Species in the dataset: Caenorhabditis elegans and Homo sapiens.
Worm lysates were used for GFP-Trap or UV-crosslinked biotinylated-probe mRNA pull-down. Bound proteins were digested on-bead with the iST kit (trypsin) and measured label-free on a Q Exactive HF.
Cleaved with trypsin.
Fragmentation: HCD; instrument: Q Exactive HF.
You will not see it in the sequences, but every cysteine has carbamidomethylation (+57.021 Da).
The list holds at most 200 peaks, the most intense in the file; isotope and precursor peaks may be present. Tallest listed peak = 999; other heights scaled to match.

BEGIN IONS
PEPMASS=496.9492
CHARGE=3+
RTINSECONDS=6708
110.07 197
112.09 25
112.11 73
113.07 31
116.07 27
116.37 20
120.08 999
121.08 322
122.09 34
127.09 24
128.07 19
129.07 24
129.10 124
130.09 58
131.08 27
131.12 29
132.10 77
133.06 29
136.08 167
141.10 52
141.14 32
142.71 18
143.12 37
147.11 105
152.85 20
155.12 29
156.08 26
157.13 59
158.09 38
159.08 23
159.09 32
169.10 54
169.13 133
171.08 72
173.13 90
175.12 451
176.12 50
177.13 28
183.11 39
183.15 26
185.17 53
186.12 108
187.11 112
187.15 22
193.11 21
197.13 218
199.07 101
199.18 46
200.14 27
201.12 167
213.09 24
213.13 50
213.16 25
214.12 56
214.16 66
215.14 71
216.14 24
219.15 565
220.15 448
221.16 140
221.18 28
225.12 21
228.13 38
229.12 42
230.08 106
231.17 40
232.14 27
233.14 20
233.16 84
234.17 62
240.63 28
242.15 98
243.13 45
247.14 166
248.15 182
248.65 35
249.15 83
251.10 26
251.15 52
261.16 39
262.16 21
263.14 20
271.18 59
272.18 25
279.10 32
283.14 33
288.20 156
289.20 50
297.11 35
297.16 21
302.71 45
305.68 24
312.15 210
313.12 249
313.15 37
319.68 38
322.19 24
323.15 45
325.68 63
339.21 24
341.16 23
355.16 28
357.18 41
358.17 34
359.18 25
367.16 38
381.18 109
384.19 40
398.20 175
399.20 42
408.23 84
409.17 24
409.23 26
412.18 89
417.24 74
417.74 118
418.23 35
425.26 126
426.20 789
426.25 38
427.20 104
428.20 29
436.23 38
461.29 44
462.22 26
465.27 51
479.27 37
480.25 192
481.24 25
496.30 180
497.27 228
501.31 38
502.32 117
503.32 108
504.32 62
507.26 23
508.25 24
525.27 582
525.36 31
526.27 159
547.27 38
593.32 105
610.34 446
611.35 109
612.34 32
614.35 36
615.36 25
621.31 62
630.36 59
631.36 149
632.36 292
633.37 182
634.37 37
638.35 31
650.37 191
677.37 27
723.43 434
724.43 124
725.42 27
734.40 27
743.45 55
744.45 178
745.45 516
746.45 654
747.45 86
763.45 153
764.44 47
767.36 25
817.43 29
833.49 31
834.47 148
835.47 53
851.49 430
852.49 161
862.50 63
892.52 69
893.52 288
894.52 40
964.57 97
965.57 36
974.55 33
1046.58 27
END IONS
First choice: [Delta:H(2)C(2)]-LGDNVIQINAHLR
Certainty: 0.90
Lower-ranked matches: nothing close
Calculated monoisotopic mass: 1487.8209 Da; Precursor mass error: +3.3 ppm; Explained intensity: 36%; Protein match: Histone 24 (his-24, P10771); Residues: 73-85; Taxon: Caenorhabditis elegans; Precursor neutral mass: 1487.826 Da; Stretches of unproven order: L1-G2
Fragment annotation: imm(H) at 110.07; imm(R-NH3) at 112.09; a1 at 112.11; y1-NH3 at 158.09; a2 at 169.13; y1 at 175.12; y1 M+1 at 176.12; b2 at 197.13; y3^2 at 213.13; y4^2 at 248.65; y2-NH3 at 271.18; y2 at 288.20; y2 M+1 at 289.20; y5-NH3^2 at 297.16; y5^2 at 305.68; b3 at 312.15; b3 M+1 at 313.15; int. AHL at 322.19; int. NAH at 323.15; a4 at 398.20; a4 M+1 at 399.20; y3-NH3 at 408.23; b4-NH3 at 409.17; y7-NH3^2 at 417.74; y7-NH3^2 M+1 at 418.23; y3 at 425.26; b4 at 426.20; y7^2 at 426.25; b4 M+1 at 427.20; int. INAH at 436.23; y4-NH3 at 479.27; b5-H2O at 507.26; b5-NH3 at 508.25; b5 at 525.27; b5 M+1 at 526.27; y5-NH3 at 593.32; y5 at 610.34; y5 M+1 at 611.35; b6 at 638.35; y6 at 723.43; y6 M+1 at 724.43; y7-NH3 at 834.47; y7-NH3 M+1 at 835.47; y7 at 851.49; y7 M+1 at 852.49; y8 at 964.57; y8 M+1 at 965.57